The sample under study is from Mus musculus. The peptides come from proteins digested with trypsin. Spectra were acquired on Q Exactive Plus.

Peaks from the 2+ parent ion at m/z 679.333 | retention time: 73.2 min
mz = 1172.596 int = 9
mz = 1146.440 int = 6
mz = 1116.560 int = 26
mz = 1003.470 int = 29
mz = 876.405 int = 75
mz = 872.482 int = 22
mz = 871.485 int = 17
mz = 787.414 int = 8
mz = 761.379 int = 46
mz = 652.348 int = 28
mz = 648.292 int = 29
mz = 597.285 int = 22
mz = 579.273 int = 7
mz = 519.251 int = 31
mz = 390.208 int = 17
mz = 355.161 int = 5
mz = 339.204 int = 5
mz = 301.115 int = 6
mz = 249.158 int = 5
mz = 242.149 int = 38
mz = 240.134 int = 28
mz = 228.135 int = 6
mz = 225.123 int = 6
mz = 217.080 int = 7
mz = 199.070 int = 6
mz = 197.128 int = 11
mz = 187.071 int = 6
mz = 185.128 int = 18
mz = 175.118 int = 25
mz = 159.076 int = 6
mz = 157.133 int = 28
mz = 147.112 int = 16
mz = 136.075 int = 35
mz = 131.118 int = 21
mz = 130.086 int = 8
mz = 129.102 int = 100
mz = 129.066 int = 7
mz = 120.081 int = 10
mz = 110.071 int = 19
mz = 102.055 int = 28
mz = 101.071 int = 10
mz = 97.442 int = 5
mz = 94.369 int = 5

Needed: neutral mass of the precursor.
Neutral mass = 2 × (m/z − 1.00728) = 1356.651 Da.

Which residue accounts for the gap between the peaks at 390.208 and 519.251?
For a gap of 129.043, the match is glutamate (E), with residue mass 129.043.

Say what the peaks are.
175.118 -> y1 +R, 390.208 -> y3 +QS, 519.251 -> y4 +E, 648.292 -> y5 +E, 761.379 -> y6 +L, 876.405 -> y7 +D, 225.123 -> b2 +(-17.03)-QI, 597.285 -> b5 +EKD, 579.273 -> b5-18, 197.128 -> a2, 101.071 -> immonium Q, 102.055 -> immonium E

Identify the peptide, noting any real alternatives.
(-17.03)-QIEKDLEEQSR [very high]

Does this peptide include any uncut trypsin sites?
1 in total, after K4.